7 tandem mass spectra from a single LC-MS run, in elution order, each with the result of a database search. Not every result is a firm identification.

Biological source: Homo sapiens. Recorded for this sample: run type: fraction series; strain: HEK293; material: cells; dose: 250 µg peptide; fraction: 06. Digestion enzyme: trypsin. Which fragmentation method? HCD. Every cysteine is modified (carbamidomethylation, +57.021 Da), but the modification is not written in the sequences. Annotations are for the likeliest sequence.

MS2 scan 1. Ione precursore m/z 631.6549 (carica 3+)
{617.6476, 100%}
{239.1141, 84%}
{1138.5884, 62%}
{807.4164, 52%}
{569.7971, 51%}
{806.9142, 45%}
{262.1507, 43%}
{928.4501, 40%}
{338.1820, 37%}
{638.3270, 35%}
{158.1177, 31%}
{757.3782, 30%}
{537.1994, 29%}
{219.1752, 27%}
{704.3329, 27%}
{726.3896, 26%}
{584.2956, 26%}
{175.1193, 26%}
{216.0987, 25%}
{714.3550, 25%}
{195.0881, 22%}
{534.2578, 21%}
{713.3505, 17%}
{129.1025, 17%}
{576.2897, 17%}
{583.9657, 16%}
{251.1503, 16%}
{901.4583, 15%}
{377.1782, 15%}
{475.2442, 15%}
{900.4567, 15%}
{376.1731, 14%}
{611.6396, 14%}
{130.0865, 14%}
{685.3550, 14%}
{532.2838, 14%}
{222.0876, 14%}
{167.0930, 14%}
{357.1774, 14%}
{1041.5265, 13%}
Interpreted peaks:
  175.1193 y1+ +R
  726.3896 y6+
  928.4501 y8+ +SD
  1041.5265 y9+ +I
  1138.5884 y10+ +P
  569.7971 y10++
  638.3270 y11++ +H
  757.3782 y13++ +TH
  806.9142 y14++ +V
  583.9657 y15+++ +H
  338.1820 HVT internal
  376.1731 THH internal
  475.2442 HVTH internal
  584.2956 y15+++ 13C
  807.4164 y14++ 13C
Best match: (+42.01)-THVTHHPISDHEATLR
Match confidence: possible, 45%
Next best: (+42.01)-THVTHHPLSDHEATLR (possible, 45%)
The I/L forms fit the peaks equally well.
Precursor neutral mass: 1891.943 Da

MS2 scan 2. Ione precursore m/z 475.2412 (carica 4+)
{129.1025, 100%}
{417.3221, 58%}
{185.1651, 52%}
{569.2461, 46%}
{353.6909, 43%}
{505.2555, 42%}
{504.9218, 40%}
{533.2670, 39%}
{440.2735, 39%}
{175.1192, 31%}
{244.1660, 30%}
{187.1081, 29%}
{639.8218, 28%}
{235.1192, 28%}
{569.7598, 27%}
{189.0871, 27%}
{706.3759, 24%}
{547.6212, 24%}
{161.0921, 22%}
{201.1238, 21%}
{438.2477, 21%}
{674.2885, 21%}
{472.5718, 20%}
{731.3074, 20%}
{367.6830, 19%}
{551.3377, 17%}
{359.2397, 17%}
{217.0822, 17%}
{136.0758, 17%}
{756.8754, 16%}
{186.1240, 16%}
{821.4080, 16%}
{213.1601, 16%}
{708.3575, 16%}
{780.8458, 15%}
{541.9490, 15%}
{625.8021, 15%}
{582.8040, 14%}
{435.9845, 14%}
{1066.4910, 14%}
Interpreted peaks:
  440.2735 y3+ +HRK
  706.3759 y5+ +HE
  353.6909 y5++
  821.4080 y6+ +D
  533.2670 y8++ +MI
  582.8040 y9++ +V
  639.8218 y10++ +N
  708.3575 y11++ +H
  472.5718 y11+++
  756.8754 y12++ +P
  504.9218 y12+++
  547.6212 y13+++ +K
  367.6830 b6++
  129.1025 y1-H2O+
  505.2555 y12+++ 13C
Best match: (+43.01)-DVKPHNVMIDHEHRK
Match confidence: confident, 99%
Theoretical neutral mass: 1896.9377 Da | Mass error: -1.1 ppm | Precursor neutral mass: 1896.936 Da

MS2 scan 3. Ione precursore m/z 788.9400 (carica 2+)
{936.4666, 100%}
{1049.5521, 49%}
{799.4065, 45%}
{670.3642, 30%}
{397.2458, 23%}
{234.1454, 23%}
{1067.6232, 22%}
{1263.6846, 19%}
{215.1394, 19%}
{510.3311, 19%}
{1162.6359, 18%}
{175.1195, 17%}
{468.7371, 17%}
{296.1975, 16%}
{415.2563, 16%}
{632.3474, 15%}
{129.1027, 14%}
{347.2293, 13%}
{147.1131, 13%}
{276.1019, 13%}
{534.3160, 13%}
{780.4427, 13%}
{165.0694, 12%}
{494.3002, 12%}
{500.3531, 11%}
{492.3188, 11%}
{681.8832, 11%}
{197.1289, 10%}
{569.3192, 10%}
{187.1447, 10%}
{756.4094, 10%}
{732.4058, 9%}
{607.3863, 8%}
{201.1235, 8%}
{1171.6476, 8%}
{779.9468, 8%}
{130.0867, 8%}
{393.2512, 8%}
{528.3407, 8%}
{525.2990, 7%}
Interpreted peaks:
  175.1195 y1+ +R
  569.3192 y5+
  670.3642 y6+ +T
  799.4065 y7+ +E
  936.4666 y8+ +H
  468.7371 y8++
  1049.5521 y9+ +L
  1162.6359 y10+ +L
  1263.6846 y11+ +T
  632.3474 y11++
  681.8832 y12++ +V
  732.4058 y13++ +T
  215.1394 b2+ +IT
  415.2563 b4+ +VT
  528.3407 b5+ +L
  197.1289 b2-H2O+
  296.1975 b3-H2O+
  397.2458 b4-H2O+
  510.3311 b5-H2O+
  187.1447 a2+
  779.9468 precursor-H2O++
  201.1235 TV internal
  780.4427 precursor-H2O++ 13C
Best match: ITVTLLHETGSHIR
Match confidence: confident, 99%
Theoretical neutral mass: 1575.8733 Da | Mass error: -5.0 ppm | Source protein: Kinesin-like protein KIF1A (KIF1A, Q12756) | Organism: Homo sapiens | Precursor neutral mass: 1575.865 Da
Likely interfering peptide: M(+15.99)QQEAQHVLFLSK [z=2] - y1+ 147.1131, y2+ 234.1454, b2+ 276.1019, y3+ 347.2293, y4+ 494.3002, y5+ 607.3863, y10+ 1171.6476

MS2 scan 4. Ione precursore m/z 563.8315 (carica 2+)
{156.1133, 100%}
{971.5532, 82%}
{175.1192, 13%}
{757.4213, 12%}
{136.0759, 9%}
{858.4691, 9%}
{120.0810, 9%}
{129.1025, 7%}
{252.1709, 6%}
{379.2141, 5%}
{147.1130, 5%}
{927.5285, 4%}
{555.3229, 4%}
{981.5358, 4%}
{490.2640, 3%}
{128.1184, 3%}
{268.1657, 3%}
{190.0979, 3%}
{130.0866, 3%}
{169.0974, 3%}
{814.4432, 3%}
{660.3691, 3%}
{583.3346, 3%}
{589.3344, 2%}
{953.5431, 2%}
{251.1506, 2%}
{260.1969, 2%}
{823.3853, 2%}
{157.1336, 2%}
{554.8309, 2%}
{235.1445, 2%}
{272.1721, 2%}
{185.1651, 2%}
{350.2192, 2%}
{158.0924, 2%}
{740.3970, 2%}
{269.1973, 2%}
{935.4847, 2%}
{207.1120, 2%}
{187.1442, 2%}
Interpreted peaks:
  175.1192 y1+ +R
  490.2640 y4+ +VSE
  589.3344 y5+ +V
  660.3691 y6+ +A
  757.4213 y7+ +P
  379.2141 y7++
  858.4691 y8+ +T
  971.5532 y9+ +I
  158.0924 y1-NH3+
  740.3970 y7-NH3+
  953.5431 y9-H2O+
  169.0974 PA internal
  268.1657 PAV internal
Best match: (+42.01)-LITPAVVSER
Match confidence: probable, 90%
Theoretical neutral mass: 1125.6394 Da | Mass error: +8.0 ppm | Source protein: Small ribosomal subunit protein eS25 (RPS25, P62851) | Organism: Homo sapiens | Precursor neutral mass: 1125.648 Da

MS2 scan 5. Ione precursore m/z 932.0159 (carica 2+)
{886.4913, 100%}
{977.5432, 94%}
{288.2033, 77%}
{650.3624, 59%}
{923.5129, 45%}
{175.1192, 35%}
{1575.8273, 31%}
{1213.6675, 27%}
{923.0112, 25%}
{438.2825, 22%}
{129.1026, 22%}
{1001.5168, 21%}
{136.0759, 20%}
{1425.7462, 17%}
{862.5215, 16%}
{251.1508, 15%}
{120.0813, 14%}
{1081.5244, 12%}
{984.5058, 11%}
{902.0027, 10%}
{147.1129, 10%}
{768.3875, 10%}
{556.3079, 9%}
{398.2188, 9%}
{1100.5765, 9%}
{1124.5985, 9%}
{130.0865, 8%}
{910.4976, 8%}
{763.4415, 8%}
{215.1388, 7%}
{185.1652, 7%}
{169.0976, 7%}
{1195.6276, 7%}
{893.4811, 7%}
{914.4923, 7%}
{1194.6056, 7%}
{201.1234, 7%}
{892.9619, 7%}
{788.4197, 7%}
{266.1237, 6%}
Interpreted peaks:
  175.1192 y1+ +R
  288.2033 y2+ +L
  886.4913 y7+
  1001.5168 y8+ +N(+0.98)
  1100.5765 y9+ +V
  1213.6675 y10+ +I
  1425.7462 y12+ +PD
  169.0976 b2+ +AP
  438.2825 b4+ +IR
  650.3624 b6+ +PD
  763.4415 b7+ +I
  862.5215 b8+ +V
  977.5432 b9+ +N(+0.98)
  1124.5985 b10+ +F
  1575.8273 b14+
  788.4197 b14++
  923.0112 precursor-H2O++
  923.5129 precursor-NH3++
  120.0813 immonium F
Best match: APIRPDIVN(+0.98)FVHTNLR
Match confidence: confident, 98%
Theoretical neutral mass: 1862.0163 Da | Mass error: +0.5 ppm | Source protein: Large ribosomal subunit protein uL4 (RPL4, P36578) | Organism: Homo sapiens | Precursor neutral mass: 1862.017 Da

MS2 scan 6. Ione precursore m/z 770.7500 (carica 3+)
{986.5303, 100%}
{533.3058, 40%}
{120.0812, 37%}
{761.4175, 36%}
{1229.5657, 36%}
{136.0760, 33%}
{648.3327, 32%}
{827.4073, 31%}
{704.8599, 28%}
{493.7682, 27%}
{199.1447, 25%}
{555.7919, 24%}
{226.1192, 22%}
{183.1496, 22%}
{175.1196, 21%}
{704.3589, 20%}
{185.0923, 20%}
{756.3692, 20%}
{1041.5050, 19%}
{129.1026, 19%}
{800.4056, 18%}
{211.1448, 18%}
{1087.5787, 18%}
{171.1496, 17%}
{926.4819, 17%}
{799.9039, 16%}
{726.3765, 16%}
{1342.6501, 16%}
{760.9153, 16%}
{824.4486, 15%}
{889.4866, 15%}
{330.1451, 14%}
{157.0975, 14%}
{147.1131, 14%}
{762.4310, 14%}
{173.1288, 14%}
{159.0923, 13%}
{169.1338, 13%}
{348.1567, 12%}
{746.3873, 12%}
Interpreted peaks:
  175.1196 y1+ +R
  533.3058 y5+
  648.3327 y6+ +D
  761.4175 y7+ +I
  986.5303 y9+ +PQ
  493.7682 y9++
  1087.5787 y10+ +T
  185.0923 b2+ +PS
  348.1567 b3+ +Y
  746.3873 b6+ +WLV
  555.7919 b9++ +LHN
  330.1451 b3-H2O+
  157.0975 a2+
  226.1192 PQ internal
  136.0760 immonium Y
  159.0923 immonium W
Best match: PSYWLVLHNLTPQIDGSTLR
Match confidence: probable, 90%
Theoretical neutral mass: 2309.2168 Da | Mass error: +4.9 ppm | Source protein: Trinucleotide repeat-containing gene 6B protein (TNRC6B, Q9UPQ9) | Organism: Homo sapiens | Precursor neutral mass: 2309.228 Da

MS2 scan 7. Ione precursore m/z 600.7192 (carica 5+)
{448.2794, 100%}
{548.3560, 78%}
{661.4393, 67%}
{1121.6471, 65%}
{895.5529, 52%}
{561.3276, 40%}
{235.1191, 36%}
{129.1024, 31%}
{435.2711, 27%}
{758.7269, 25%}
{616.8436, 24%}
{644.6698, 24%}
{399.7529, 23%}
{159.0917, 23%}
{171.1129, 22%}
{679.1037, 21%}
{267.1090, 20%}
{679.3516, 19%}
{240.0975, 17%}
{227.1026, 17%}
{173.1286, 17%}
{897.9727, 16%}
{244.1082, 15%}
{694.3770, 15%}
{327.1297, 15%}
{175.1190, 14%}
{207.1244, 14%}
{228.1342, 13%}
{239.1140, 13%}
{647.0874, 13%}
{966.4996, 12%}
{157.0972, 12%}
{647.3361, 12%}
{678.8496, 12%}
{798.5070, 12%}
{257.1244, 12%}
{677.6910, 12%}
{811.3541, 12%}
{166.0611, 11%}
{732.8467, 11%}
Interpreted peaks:
  175.1190 y1+ +R
  435.2711 y3+ +LF
  548.3560 y4+ +L
  661.4393 y5+ +I
  399.7529 y6++ +H
  895.5529 y7+ +P
  448.2794 y7++
  1121.6471 y9+ +PE
  561.3276 y9++
  694.3770 y11++ +HE
  897.9727 y14++ +YMI
  966.4996 y15++ +H
  644.6698 y15+++
  677.6910 y16+++ +V
  758.7269 y18+++ +GW
  171.1129 b2+ +LG
  616.8436 y10-H2O++
  129.1024 GV-CO internal
  157.0972 GV internal
  207.1244 PH-CO internal
  227.1026 EP internal
  228.1342 VQ internal
  235.1191 PH internal
  239.1140 HE-CO internal
  244.1082 GW internal
  257.1244 QQ internal
  267.1090 HE internal
  159.0917 immonium W
Best match: LGVQQSLGWVHYMIHEPEPHILLFR
Match confidence: confident, 99%
Theoretical neutral mass: 2998.5640 Da | Mass error: -1.5 ppm | Source protein: Cyclin-dependent kinases regulatory subunit 2 (CKS2, P33552) | Organism: Homo sapiens | Precursor neutral mass: 2998.560 Da